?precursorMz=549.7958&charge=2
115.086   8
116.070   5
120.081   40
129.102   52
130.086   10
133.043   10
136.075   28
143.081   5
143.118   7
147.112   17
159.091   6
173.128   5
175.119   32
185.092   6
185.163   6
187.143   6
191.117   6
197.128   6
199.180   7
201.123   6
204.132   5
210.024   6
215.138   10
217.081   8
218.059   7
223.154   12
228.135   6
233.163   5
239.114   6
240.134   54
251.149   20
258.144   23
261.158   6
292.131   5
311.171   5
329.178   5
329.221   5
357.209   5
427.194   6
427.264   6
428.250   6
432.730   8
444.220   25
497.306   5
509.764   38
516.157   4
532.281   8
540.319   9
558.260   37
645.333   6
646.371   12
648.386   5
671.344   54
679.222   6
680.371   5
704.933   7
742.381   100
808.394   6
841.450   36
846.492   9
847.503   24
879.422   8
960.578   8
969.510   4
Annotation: 742.381 y7, 671.344 y6, 240.134 b3-H2O, 558.260 y5, 841.450 y8, 175.119 y1, 444.220 y4, 258.144 b3, 201.123 internal SL, 228.135 internal IN, 427.194 y4-NH3, 428.250 b5, 173.128 internal SL-CO, 357.209 b4
Proposed sequence: GSLVAINPGDR (secure, 99%)
Elemental formula: C46H79N15O16 | Monoisotopic mass: 1097.5829 Da | Explained intensity: 44% | Cleavages seen: 6 of 10 | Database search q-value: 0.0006 | Source protein: Thiopurine S-methyltransferase (Tpmt, A0A8C2LC84) | Precursor neutral mass: 1097.577 Da

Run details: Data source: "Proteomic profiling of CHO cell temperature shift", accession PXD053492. The sample was prepared from Cricetulus griseus. Conditions of this sample: strain: CHO-K1 (monoclonal antibody producing); material: cells; medium: SFM-II; treatment: temperature shift to 31 °C. The digestion used trypsin. The instrument was Orbitrap Eclipse, and the fragmentation method was HCD.